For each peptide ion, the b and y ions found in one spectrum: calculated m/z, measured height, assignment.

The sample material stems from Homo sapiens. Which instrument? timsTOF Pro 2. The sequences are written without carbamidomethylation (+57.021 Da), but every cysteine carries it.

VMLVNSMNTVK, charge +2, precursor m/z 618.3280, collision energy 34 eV
231.116 100 b2+
679.344 44 y6+
775.384 47 b7+
793.387 100 y7+
892.456 29 y8+
1005.540 33 y9+
1136.580 50 y10+

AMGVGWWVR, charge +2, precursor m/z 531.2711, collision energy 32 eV
260.106 73 b3+
460.267 100 y3+
646.346 61 y4+
703.367 65 y5+
802.436 29 y6+
859.457 33 y7+

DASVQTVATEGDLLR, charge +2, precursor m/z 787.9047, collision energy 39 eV
274.103 41 b3+
288.203 59 y2+
373.172 40 b4+
401.287 58 y3+
501.230 43 b5+
516.314 35 y4+
573.336 43 y5+
602.278 36 b6+
701.346 30 b7+
702.378 40 y6+
772.384 47 b8+
803.426 31 y7+
874.463 100 y8+
973.531 32 y9+
1002.474 34 b10+
1074.579 37 y10+
1202.638 7 y11+
1301.706 28 y12+

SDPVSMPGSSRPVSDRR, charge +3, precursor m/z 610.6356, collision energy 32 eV
300.119 50 b3+
399.187 43 b4+
486.219 37 b5+
551.253 21 b11++
607.323 100 y11++
649.314 48 b13++
672.844 47 y12++
716.360 75 y13++
729.400 27 y6+
750.343 29 b15++
765.894 61 y14++
814.420 34 y15++
1101.499 4 b11+

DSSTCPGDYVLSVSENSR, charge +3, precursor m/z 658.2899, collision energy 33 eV
505.237 93 y4+
551.177 56 b5+
592.269 100 y5+
691.337 35 y6+
778.369 55 y7+
842.386 60 y15++
990.521 16 y9+